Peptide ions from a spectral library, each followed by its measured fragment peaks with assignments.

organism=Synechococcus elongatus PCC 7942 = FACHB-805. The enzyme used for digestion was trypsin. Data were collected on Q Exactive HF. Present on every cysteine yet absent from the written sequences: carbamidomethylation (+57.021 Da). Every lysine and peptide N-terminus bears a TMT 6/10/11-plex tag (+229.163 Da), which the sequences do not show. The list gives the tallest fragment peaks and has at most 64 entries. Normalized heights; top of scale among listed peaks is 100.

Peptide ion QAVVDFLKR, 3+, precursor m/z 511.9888
110.072|30; 112.087|8 "imm R-NH3"; 115.087|5; 116.071|6
120.081|40 "imm F"; 136.076|10; 136.087|8; 143.118|5
158.093|10 "y1-NH3"; 164.082|9; 169.134|6; 171.077|5
171.149|13 "internal VV-CO"; 173.150|5; 175.119|63 "y1"; 176.160|5
180.148|7; 188.160|6; 199.144|11 "internal VV"; 230.170|79 "cleaved tag"
233.165|6; 248.181|18; 272.172|6; 277.166|5
330.234|9 "a1"; 358.229|27 "b1"; 376.276|19; 387.250|23
396.769|100 "y4²⁺"; 397.237|6; 420.188|5; 429.266|36 "b2"
435.776|5; 459.313|10; 471.314|10; 472.345|6
485.311|10; 500.340|6 "a3"; 515.352|14 "y2-NH3"; 528.335|33 "b3"
541.853|7; 560.361|7; 588.869|10 "y8²⁺"; 603.382|6
627.404|10 "b4"; 628.437|6 "y3-NH3"; 634.404|5; 635.404|9
637.413|5; 638.413|5; 652.898|5; 675.370|5
688.417|11; 688.917|27; 718.409|6; 742.430|50 "b5"
792.530|7 "y4"; 889.498|6 "b6"; 890.534|5 "y5-NH3"; 1006.625|5 "y6"
1176.731|6 "y8"; 1217.701|5; 1219.700|7; 1225.714|5
Match probability: 99%

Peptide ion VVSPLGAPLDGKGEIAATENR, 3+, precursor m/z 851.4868
112.087|5 "imm R-NH3"; 158.093|6 "y1-NH3"; 173.150|5; 175.119|26 "y1"
176.160|7; 183.149|10 "internal PL-CO"; 188.160|6; 211.144|6 "internal PL"
230.170|100 "cleaved tag"; 268.166|10 "internal PLG"; 272.135|14 "y2-NH3"; 289.162|41 "y2"
301.244|47 "a1"; 306.699|5; 311.208|4; 326.171|7 "internal PLD"
328.255|4; 329.239|87 "b1"; 339.203|8 "internal PLGA"; 345.197|4
386.215|17; 391.752|4; 400.312|10 "a2"; 418.204|4 "y3"
426.235|5; 428.307|55 "b2"; 487.344|7 "a3"; 497.329|9 "b3-H2O"
515.339|57 "b3"; 519.252|6 "y4"; 590.289|7 "y5"; 661.326|11 "y6"
664.368|4; 679.370|4 "y11-NH3²⁺"; 687.881|94 "y11²⁺"; 697.482|5 "a5"
725.476|11 "b5"; 745.395|5 "y12²⁺"; 774.411|12 "y7"; 782.498|25 "b6"
825.543|8 "a7"; 845.482|5 "p-H2O³⁺"; 853.534|30 "b7"; 885.981|6 "y15²⁺"
890.025|9 "b14²⁺"; 914.492|12 "y16²⁺"; 946.567|6 "b15²⁺"; 960.475|15 "y9"
982.088|4 "b16²⁺"; 1019.560|22 "y18²⁺"; 1063.077|15 "y19²⁺"; 1112.611|11 "y20²⁺"
1178.699|17 "b10"; 1197.664|7; 1198.165|15; 1216.628|6
1217.627|10; 1219.635|7; 1374.756|17 "y11"; 1489.781|5 "y12"
1542.795|5; 1699.919|15 "y14"; 1827.972|4 "y16"; 1880.992|4
Match probability: 99%

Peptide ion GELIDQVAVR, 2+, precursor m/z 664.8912
110.072|98; 112.087|14 "imm R-NH3"; 115.087|12; 116.071|13
120.081|26; 136.076|47; 141.066|11; 143.118|12
158.092|26 "y1-NH3"; 159.077|12; 171.113|9; 173.150|9
175.119|95 "y1"; 183.149|50; 187.071|26; 188.160|9
197.129|14; 200.139|10; 211.144|28; 215.139|24
230.170|100 "cleaved tag"; 243.134|13; 248.181|51; 258.099|30
266.692|11; 267.109|37; 272.172|10; 275.125|61
288.203|12; 300.155|13; 343.254|12; 358.174|13
361.198|19; 376.276|13; 378.140|13; 386.157|32
396.151|10; 404.168|9; 416.234|16 "b2"; 529.318|24 "b3"
529.796|15; 532.377|12; 533.210|31; 572.352|38 "y5"
586.338|10; 627.299|12; 634.864|56; 642.403|14 "b4"
646.294|16; 690.380|11; 715.315|12; 718.349|29
757.429|34 "b5"; 773.388|25; 837.437|17; 847.369|23
885.487|25 "b6"; 895.520|10; 1058.582|20; 1113.601|11
1114.603|19; 1171.649|21; 1174.656|11; 1268.719|18
Match probability: 99%